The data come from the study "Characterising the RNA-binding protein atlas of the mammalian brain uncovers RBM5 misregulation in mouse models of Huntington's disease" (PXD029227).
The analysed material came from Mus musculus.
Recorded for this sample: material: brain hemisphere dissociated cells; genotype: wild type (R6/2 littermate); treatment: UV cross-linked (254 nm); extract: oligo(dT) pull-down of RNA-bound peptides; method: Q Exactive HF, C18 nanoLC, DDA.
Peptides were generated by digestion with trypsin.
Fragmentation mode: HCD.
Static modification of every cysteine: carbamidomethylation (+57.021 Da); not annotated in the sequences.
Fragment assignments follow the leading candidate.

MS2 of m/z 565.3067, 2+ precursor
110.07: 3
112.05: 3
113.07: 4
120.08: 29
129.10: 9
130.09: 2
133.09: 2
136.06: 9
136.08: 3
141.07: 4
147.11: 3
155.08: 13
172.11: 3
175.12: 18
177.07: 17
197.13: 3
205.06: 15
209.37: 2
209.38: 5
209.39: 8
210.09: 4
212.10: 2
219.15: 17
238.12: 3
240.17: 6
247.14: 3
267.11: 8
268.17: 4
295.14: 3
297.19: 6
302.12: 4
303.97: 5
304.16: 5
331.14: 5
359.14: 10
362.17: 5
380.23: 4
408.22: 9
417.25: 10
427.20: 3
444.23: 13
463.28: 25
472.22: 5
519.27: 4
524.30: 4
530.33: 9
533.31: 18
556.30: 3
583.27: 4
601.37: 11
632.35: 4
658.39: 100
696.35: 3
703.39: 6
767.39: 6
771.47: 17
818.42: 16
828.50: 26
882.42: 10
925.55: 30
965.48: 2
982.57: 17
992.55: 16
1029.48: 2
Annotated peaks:
141.07	b2-CH4SO
155.08	GP internal
175.12	y1
177.07	a2
205.06	b2
212.10	GPG internal
238.12	b3-CH4SO
268.17	PGI internal
295.14	b4-CH4SO
302.12	b3
304.16	y2
331.14	a4
359.14	b4
408.22	b5-CH4SO
417.25	y3
444.23	a5
463.28	y9 2+
472.22	b5
530.33	y4
533.31	p-CH4SO 2+
556.30	p-H2O 2+
601.37	y5
658.39	y6
771.47	y7
828.50	y8
925.55	y9
982.57	y10
Shortlist:
- M[+15.9949]GPGIGAILER, 0.99
Elemental formula: C48H84N14O15S | Theoretical neutral mass: 1128.5961 Da | Precursor mass error: +2.4 ppm | Bond coverage: 10 of 10 | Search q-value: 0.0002 | Protein match: Myelin expression factor 2 (Myef2, Q8C854) | Position in protein: 478-488 | Order not shown by the fragments: none